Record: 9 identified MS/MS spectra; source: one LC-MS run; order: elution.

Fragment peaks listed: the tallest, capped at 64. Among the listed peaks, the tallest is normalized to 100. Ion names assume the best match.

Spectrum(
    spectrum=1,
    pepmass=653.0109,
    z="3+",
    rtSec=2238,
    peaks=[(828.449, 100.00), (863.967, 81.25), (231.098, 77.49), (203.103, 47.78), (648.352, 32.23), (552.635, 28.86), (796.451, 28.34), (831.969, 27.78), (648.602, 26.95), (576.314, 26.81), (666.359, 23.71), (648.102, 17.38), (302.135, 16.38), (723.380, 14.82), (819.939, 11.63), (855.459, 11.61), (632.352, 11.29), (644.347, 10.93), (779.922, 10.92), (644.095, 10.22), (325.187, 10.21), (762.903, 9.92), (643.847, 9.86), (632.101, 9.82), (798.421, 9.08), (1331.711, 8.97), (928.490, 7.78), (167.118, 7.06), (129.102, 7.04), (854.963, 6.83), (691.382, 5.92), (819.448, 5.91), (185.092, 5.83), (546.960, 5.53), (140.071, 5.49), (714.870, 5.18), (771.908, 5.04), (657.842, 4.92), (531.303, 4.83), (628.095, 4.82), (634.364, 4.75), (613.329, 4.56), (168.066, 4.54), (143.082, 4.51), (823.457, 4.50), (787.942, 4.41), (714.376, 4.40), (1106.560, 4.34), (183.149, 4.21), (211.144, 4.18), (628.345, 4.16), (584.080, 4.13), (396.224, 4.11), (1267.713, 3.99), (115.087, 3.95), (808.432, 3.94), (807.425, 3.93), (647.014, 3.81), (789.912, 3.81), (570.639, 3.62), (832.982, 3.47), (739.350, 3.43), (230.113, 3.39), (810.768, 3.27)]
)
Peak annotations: {"y9": 1106.560, "y11": 1331.711, "y11^2": 666.359, "y13^2": 779.922, "y14^2": 828.449, "y14^3": 552.635, "y15^2": 863.967, "y15^3": 576.314, "y16^2": 928.490, "b2": 231.098, "b3": 302.135, "y11-CH4SO": 1267.713, "y11-CH4SO^2": 634.364, "y11-NH3^2": 657.842, "y12-H2O^2": 714.376, "y12-NH3^2": 714.870, "y14-CH4SO^2": 796.451, "y14-H2O^2": 819.448, "y14-NH3^2": 819.939, "y15-CH4SO^2": 831.969, "y15-H2O^2": 854.963, "y15-NH3^2": 855.459, "b14-H2O^2": 789.912, "a2": 203.103, "int. PL-CO": 183.149, "int. PL": 211.144, "int. TQ": 230.113, "int. PLN": 325.187, "int. APLN": 396.224}
Shortlist:
* TEAPLNPKANREKM(ox)TQI	probable, 90%
Explained intensity: 68%
Bond coverage: 6 of 16
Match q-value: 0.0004

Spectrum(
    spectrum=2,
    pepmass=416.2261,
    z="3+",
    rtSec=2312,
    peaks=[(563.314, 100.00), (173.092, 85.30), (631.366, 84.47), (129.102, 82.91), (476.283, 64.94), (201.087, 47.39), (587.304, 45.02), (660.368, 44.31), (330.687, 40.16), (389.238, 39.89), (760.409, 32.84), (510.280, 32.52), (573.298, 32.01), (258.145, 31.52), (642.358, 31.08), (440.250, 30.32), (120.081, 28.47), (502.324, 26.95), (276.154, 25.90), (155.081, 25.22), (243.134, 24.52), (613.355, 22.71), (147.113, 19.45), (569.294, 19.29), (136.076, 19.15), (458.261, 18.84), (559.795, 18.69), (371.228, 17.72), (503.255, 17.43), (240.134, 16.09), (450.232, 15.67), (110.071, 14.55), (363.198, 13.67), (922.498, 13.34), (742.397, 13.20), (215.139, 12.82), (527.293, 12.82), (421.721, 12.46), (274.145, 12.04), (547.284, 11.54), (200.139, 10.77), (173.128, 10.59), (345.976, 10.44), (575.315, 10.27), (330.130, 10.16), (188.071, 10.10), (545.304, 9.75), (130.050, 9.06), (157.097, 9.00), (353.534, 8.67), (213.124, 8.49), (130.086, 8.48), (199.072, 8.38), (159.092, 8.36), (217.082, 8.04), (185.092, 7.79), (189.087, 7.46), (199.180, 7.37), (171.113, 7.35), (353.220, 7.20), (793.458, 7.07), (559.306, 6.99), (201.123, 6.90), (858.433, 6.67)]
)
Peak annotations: {"y4": 476.283, "y5": 563.314, "y6": 660.368, "y6^2": 330.687, "b2": 258.145, "b3": 371.228, "b4": 458.261, "b5": 587.304, "y5-H2O": 545.304, "y6-H2O": 642.358, "b2-H2O": 240.134, "b3-H2O": 353.220, "b4-H2O": 440.250, "b5-H2O": 569.294, "a5": 559.306}
Shortlist:
* KELSEPSSTRI	secure, 99%
Explained intensity: 33%
Bond coverage: 6 of 10
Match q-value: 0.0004

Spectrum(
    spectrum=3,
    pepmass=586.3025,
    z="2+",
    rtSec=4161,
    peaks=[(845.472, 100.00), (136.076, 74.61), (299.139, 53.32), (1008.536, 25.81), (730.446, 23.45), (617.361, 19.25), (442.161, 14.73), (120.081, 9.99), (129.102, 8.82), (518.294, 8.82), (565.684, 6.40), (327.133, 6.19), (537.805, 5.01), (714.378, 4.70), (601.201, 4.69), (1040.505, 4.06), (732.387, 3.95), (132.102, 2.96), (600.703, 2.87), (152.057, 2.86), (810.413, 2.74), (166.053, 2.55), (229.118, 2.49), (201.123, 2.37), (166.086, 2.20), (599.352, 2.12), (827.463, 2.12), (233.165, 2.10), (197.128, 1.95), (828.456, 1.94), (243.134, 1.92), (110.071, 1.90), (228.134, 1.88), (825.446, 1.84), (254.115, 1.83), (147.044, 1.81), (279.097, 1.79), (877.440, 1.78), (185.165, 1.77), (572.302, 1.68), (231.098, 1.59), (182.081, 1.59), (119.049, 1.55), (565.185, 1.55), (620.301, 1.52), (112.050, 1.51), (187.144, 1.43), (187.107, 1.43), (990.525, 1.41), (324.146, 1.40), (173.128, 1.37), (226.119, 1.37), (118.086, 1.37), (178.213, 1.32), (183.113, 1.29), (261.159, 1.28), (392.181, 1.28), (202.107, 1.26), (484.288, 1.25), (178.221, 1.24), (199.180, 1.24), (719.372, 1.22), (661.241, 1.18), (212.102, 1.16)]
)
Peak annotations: {"y1": 132.102, "y4": 518.294, "y5": 617.361, "y6": 730.446, "y7": 845.472, "y8": 1008.536, "b2": 327.133, "b3": 442.161, "b6": 810.413, "b8": 1040.505, "y2-H2O": 243.134, "y5-H2O": 599.352, "y7-H2O": 827.463, "y8-H2O": 990.525, "a2": 299.139, "int. DL-CO": 201.123, "int. DL": 229.118, "int. TE": 231.098, "int. YD": 279.097, "int. YDL": 392.181, "int. DLVR": 484.288, "imm. Y": 136.076}
Shortlist:
* YYDLVRTEI	secure, 99%
Explained intensity: 78%
Bond coverage: 7 of 8
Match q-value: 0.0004

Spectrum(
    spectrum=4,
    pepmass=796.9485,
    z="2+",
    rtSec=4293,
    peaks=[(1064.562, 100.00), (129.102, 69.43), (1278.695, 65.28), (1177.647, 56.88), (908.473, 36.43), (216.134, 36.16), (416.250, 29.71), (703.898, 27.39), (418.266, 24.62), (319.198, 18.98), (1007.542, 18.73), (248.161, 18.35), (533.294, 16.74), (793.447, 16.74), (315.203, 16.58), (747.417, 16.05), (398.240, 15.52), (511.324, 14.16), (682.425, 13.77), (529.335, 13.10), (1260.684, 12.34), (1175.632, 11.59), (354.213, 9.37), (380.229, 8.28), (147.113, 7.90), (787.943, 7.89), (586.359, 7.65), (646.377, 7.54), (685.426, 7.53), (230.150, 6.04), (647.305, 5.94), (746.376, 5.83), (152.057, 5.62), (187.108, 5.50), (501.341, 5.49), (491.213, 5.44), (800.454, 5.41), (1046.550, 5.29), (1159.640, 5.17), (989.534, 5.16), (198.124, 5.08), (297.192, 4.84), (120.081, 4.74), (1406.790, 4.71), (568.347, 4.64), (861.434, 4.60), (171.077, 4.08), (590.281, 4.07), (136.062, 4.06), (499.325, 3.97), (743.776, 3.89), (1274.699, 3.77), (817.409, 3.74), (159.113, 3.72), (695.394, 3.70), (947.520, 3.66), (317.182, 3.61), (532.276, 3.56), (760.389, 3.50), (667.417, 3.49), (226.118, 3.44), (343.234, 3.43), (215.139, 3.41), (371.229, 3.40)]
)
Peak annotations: {"y1": 147.113, "y2": 248.161, "y3": 319.198, "y4": 418.266, "y5": 533.294, "y6": 646.377, "y7": 793.447, "y8": 908.473, "y9": 1007.542, "y10": 1064.562, "y11": 1177.647, "y12": 1278.695, "y13": 1406.790, "y13^2": 703.898, "y14^2": 747.417, "b2": 187.108, "b3": 315.203, "b4": 416.250, "b5": 529.335, "b6": 586.359, "b7": 685.426, "b8": 800.454, "b9": 947.520, "b11": 1175.632, "b12": 1274.699, "y1-H2O": 129.102, "y2-H2O": 230.150, "y9-H2O": 989.534, "y10-H2O": 1046.550, "y11-H2O": 1159.640, "y12-H2O": 1260.684, "b3-H2O": 297.192, "b4-H2O": 398.240, "b5-H2O": 511.324, "b6-H2O": 568.347, "b7-H2O": 667.417, "a2": 159.113, "a5": 501.341, "parent-H2O^2": 787.943, "int. SK-H2O": 198.124, "int. TL": 215.139, "int. SK": 216.134, "int. SKT": 317.182, "int. KTL": 343.234, "int. TLGV": 371.229, "int. DFID": 491.213, "imm. F": 120.081}
Shortlist:
* VSKTLGVDFIDVATK	secure, 99%
Explained intensity: 89%
Bond coverage: 14 of 14
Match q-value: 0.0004

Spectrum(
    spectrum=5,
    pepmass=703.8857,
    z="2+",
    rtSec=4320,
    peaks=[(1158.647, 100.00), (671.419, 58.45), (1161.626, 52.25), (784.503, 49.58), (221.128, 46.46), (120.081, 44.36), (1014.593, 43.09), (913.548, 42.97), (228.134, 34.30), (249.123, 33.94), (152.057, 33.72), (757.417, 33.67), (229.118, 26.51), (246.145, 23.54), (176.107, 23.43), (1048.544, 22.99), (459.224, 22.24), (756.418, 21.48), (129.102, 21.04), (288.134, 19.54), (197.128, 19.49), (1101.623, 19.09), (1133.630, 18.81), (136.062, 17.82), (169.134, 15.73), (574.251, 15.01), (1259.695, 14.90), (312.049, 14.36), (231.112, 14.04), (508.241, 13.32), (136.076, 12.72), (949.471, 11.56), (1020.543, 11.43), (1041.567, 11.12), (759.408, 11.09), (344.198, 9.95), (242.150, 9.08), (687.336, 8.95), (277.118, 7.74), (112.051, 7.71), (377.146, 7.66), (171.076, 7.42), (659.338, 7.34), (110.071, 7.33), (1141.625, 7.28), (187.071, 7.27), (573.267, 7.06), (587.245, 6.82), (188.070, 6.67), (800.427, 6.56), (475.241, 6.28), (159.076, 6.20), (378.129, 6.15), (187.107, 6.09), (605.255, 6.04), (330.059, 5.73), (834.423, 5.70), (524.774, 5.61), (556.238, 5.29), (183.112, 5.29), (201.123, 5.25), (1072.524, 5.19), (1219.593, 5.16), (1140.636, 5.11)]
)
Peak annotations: {"y2": 246.145, "y6": 671.419, "y7": 784.503, "y8": 913.548, "y9": 1014.593, "y10": 1101.623, "y11": 1158.647, "y12": 1259.695, "b2": 249.123, "b9": 949.471, "b9^2": 475.241, "b10": 1048.544, "b10^2": 524.774, "b11": 1161.626, "y2-H2O": 228.134, "y2-NH3": 229.118, "y11-H2O": 1140.636, "y11-NH3": 1141.625, "b2-H2O": 231.112, "b3-H2O": 288.134, "b6-H2O": 605.255, "a2": 221.128, "a10": 1020.543, "a11": 1133.630, "int. TG": 159.076, "int. IQ": 242.150, "imm. F": 120.081}
Shortlist:
* FTGSTEIGRVIQV	secure, 99%
Explained intensity: 63%
Bond coverage: 10 of 12
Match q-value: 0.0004

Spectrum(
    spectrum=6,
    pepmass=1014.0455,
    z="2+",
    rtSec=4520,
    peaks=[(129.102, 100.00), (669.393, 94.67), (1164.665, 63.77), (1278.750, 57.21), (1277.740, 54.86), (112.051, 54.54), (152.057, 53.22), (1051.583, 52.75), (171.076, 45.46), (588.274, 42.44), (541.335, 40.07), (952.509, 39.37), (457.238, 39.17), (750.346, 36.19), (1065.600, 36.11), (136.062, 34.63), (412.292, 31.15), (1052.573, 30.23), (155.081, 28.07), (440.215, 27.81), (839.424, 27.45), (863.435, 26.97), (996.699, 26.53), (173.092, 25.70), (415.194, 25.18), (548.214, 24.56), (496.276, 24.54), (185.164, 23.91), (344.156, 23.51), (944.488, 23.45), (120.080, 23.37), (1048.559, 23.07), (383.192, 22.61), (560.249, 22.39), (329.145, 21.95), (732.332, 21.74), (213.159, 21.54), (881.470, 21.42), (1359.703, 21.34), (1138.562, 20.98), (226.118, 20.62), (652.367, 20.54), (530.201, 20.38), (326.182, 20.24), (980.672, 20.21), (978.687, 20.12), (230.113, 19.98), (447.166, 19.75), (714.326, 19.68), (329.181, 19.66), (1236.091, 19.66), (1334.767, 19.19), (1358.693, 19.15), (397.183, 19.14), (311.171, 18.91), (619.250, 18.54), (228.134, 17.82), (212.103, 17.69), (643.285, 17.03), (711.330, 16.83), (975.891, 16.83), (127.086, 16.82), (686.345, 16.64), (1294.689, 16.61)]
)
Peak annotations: {"y8": 750.346, "y9": 863.435, "y14": 1358.693, "b2": 213.159, "b4": 412.292, "b5": 541.335, "b6": 669.393, "b8": 881.470, "b10": 1051.583, "b11": 1164.665, "b12": 1277.740, "b13": 1334.767, "y8-CH4SO": 686.345, "y8-H2O": 732.332, "b6-NH3": 652.367, "a2": 185.164, "int. KAE-H2O": 311.171, "int. AEQ": 329.145, "int. KAE": 329.181, "int. GGQT": 344.156, "int. PDGL": 383.192, "int. KAEQ": 457.238, "int. PDGLI": 496.276, "b12 iso1": 1278.750, "y14 iso1": 1359.703}
Shortlist:
* VIKAEQPDGLILGM(ox)GGQTAL	probable, 90%
Explained intensity: 43%
Bond coverage: 9 of 19
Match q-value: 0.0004

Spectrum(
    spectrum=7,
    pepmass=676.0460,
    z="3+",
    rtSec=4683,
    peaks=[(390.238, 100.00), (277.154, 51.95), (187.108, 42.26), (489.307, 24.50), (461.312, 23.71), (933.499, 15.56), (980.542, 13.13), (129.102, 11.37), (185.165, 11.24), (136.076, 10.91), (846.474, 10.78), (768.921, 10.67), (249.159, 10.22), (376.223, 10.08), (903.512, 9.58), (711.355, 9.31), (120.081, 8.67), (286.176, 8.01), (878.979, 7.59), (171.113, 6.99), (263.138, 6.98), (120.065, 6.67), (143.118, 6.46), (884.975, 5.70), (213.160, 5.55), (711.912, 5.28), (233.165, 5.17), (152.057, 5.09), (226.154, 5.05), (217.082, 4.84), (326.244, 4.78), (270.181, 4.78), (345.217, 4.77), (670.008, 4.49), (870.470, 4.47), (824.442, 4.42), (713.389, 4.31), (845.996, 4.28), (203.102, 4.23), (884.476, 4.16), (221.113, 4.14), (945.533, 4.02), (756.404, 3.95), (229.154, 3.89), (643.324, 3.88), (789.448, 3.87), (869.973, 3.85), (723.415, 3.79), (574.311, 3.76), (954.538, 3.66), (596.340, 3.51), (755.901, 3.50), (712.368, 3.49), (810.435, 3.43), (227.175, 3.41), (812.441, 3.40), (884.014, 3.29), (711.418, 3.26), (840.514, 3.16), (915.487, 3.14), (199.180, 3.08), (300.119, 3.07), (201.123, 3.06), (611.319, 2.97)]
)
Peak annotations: {"y1": 120.065, "y2": 221.113, "y7": 789.448, "y8": 846.474, "y9": 933.499, "y17^2": 878.979, "b2": 171.113, "b3": 270.181, "b10": 980.542, "b17^2": 845.996, "b18^2": 903.512, "y2-H2O": 203.102, "y9-H2O": 915.487, "y17-H2O^2": 869.973, "y17-NH3^2": 870.470, "a2": 143.118}
Shortlist:
* GLVPKEGALDLSGLRAIDTT	probable, 90%
Explained intensity: 19%
Bond coverage: 9 of 19
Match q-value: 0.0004

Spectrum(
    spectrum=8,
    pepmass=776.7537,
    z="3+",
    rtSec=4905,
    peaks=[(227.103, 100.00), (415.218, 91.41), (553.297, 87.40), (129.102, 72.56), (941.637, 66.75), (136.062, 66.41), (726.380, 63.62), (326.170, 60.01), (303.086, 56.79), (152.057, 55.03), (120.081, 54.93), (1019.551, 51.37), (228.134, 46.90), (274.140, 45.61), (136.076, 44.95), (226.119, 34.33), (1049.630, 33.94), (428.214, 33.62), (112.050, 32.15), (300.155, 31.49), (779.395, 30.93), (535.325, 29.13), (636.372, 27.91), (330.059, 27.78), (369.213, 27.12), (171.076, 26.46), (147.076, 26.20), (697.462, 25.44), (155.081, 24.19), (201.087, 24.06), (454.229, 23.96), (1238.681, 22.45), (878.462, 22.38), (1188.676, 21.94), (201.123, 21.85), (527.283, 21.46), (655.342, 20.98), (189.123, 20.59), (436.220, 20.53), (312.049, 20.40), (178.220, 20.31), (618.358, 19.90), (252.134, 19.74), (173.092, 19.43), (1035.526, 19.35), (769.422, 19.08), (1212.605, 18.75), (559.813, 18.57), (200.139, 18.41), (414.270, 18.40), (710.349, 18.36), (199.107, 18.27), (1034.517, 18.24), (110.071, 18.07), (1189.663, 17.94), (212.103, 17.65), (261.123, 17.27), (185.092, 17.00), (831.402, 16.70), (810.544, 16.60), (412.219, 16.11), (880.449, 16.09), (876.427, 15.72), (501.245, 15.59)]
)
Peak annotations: {"y2": 189.123, "y4": 415.218, "b2": 201.087, "b3": 300.155, "b4": 428.214, "b5": 527.283, "b6": 655.342, "b7": 726.380, "b10": 1019.551, "b12": 1189.663, "a2": 173.092}
Shortlist:
* AEVQVQAPPVVAATPSPTAVPEVA	probable, 90%
Explained intensity: 19%
Bond coverage: 10 of 23
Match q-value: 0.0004

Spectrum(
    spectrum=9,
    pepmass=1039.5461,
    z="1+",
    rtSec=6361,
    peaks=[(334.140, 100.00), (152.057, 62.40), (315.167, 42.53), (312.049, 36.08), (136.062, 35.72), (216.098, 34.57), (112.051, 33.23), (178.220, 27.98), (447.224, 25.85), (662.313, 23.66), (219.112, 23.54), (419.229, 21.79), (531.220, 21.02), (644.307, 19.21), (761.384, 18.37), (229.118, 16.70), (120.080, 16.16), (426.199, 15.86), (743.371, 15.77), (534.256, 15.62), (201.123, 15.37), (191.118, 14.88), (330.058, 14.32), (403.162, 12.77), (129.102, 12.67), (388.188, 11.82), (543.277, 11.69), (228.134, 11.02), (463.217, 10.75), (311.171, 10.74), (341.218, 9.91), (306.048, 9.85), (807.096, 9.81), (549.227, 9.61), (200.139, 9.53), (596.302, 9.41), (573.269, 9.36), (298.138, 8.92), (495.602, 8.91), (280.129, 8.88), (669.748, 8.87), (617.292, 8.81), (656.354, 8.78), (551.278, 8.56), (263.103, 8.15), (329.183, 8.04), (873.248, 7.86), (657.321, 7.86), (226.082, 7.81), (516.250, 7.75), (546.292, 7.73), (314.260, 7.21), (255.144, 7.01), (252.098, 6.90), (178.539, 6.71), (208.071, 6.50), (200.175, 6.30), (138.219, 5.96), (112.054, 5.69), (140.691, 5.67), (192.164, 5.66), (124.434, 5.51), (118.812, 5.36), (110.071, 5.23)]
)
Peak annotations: {"b2": 219.112, "b3": 334.140, "b4": 447.224, "b5": 534.256, "b6": 662.313, "b7": 761.384, "b5-H2O": 516.250, "b6-H2O": 644.307, "b7-H2O": 743.371, "a2": 191.118, "a4": 419.229, "int. LSQ-H2O": 311.171, "int. SQV": 315.167, "int. LSQ": 329.183, "int. QVL": 341.218, "int. FDLS": 463.217, "imm. F": 120.080}
Shortlist:
* AFDLSQVLF	secure, 99%
Explained intensity: 39%
Bond coverage: 6 of 8
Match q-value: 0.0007

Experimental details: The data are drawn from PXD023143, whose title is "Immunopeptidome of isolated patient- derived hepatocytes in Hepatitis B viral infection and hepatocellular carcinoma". The sample was obtained from Homo sapiens. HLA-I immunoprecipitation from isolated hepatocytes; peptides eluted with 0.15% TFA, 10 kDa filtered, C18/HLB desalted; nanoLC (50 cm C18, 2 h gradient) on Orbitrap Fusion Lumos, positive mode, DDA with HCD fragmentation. The sample: extract: HLA-I bound peptides (immunoprecipitation). Proteolytic digestion was not part of the sample preparation. Precursors were fragmented using HCD; instrument: Orbitrap Fusion Lumos.